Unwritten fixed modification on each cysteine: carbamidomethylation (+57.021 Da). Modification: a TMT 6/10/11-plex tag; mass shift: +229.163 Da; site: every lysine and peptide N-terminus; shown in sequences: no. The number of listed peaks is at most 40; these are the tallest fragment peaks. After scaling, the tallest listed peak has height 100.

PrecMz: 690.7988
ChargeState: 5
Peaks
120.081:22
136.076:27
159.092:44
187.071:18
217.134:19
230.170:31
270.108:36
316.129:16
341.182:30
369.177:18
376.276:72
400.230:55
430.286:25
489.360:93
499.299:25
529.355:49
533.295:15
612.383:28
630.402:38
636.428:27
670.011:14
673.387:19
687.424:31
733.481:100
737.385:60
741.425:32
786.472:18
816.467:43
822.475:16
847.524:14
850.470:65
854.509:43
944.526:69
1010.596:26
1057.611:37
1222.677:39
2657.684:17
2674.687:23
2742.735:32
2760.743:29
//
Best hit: TVVTGEQIWEIQKDQLLYNPFLK (99%)
PTMs: only the fixed ones | Elemental formula: C153[13C]12H260N33[15N]3O43 | Calculated mass: 3448.9579 Da | Precursor mass error: -0.1 ppm | Share of listed intensity explained: 55% | Bonds covered: 13 of 22 | From protein: Polypeptide N-acetylgalactosaminyltransferase 3 (GALNT3, Q14435) | Location: 581-603 | Organism: Homo sapiens
Assigned peaks:
ion	m/z
y_4	733.481
y_2	489.360
y_1	376.276
b_7	944.526
b_3	529.355
Imm-W	159.092
b_6	816.467
b_4	630.402
b_8	1057.611
tag ion	230.170
b_5	687.424
y_3	636.428
Imm-Y	136.076
y_6	1010.596
b_2	430.286
Imm-F	120.081
internal GE	187.071
internal WE	316.129
y_5	847.524

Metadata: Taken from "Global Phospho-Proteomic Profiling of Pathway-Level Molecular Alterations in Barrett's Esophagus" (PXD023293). organism=Homo sapiens. Conditions of this sample: material: esophageal biopsy; multiplexed: Barrett's esophagus, paired adjacent normal and non-Barrett's control biopsies. Enzyme used for proteolysis: trypsin. The data come from Q Exactive HF-X. Note that fragments of known charge are reported as if singly charged.